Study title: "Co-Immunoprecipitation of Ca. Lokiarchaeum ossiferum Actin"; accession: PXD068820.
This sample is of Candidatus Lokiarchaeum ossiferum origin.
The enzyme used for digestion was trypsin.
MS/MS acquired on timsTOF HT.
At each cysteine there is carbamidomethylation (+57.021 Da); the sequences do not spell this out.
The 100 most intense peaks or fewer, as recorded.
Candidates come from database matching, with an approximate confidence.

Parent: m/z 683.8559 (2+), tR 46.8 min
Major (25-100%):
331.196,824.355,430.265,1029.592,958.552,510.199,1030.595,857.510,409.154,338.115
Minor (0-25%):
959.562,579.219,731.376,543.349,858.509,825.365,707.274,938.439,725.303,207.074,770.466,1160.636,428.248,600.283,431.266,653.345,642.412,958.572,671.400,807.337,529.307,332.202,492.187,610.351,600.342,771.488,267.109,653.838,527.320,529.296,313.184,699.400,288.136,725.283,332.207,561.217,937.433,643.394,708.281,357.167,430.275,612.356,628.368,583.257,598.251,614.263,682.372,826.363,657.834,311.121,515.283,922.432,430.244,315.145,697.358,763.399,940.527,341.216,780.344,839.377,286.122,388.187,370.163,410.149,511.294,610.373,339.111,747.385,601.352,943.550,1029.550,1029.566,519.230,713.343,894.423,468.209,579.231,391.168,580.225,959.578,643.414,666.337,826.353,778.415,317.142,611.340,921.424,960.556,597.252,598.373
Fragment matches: [(331.196, "y3 +PSK"), (430.265, "y4 +V"), (543.349, "y5 +L"), (642.412, "y6 +V"), (770.466, "y7 +Q"), (857.510, "y8 +S"), (958.552, "y9 +T"), (1029.592, "y10 +A"), (1160.636, "y11 +M"), (207.074, "b1 +[Carbamyl]-Y"), (338.115, "b2 +M"), (409.154, "b3 +A"), (510.199, "b4 +T"), (725.283, "b6 +SQ"), (824.355, "b7 +V"), (937.433, "b8 +L"), (313.184, "y3-H2O"), (940.527, "y9-H2O"), (492.187, "b4-H2O"), (579.219, "b5-H2O"), (707.274, "b6-H2O"), (807.337, "b7-NH3"), (317.142, "TSQ internal"), (341.216, "QVL internal"), (428.248, "SQVL internal"), (332.202, "y3 isotope"), (431.266, "y4 isotope"), (580.225, "b5-H2O isotope"), (643.414, "y6 isotope"), (708.281, "b6-H2O isotope"), (825.365, "b7 isotope"), (826.363, "b7 2nd isotope"), (858.509, "y8 isotope"), (959.562, "y9 isotope"), (1030.595, "y10 isotope")]
Hits:
1) [Carbamyl]-YMATSQVLVPSK (prob. 0.90)
Monoisotopic mass: 1365.6962 Da
Bonds covered: 9 of 11
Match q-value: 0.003
Residues the ladder does not order: P10-K12